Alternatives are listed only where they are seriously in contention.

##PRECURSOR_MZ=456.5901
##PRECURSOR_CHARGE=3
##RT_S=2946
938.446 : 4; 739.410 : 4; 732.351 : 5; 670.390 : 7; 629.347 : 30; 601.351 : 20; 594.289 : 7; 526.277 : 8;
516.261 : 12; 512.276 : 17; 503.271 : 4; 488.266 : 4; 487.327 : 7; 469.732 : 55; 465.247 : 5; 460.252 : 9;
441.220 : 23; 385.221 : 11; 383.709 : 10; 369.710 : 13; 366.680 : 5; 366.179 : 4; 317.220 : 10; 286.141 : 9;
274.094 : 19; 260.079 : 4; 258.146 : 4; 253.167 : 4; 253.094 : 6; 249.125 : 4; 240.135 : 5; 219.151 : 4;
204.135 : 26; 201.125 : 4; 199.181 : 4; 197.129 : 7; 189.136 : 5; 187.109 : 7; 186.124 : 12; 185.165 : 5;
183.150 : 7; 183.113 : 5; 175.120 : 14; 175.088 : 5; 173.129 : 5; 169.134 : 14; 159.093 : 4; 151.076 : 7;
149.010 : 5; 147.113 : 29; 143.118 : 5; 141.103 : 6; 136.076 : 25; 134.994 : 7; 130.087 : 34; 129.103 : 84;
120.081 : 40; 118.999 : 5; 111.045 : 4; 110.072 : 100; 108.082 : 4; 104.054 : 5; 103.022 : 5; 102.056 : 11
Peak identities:
ion	m/z
H immonium	110.07
y1-H2O	129.10
b8++	469.73
y1-NH3	130.09
b5	629.35
y1	147.11
y2	204.14
b7++	441.22
a5	601.35
y2-H2O	186.12
b4	516.26
b3	385.22
b6++	383.71
y3	317.22
int DGL	286.14
b9++	526.28
y2-NH3	187.11
y5	487.33
int HD	253.09
M immonium	104.05
b2-NH3	253.17
a4	488.27
int LHD	366.18
y7	739.41
b8	938.45
Rank 1: LRDMLHDGLLGK
Certainty: almost certain, 99%
Mods: none
Precursor mass error: +6.8 ppm
Intensity explained: 62%
Precursor neutral mass: 1366.748 Da

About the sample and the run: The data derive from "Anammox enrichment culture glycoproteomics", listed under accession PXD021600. The study covers Candidatus Kuenenia stuttgartensis and Candidatus Brocadia sapporoensis. Bead-beating lysis, TCA precipitation, reduction/alkylation, trypsin digestion, HLB desalting, optional ZIC glycopeptide enrichment or in-gel digestion; nanoLC C18 on Q Exactive Plus, DDA top10 (MS2 17K or 140K resolution). The sample: material: enrichment culture biomass. For digestion, trypsin was used. Precursor fragmentation: HCD.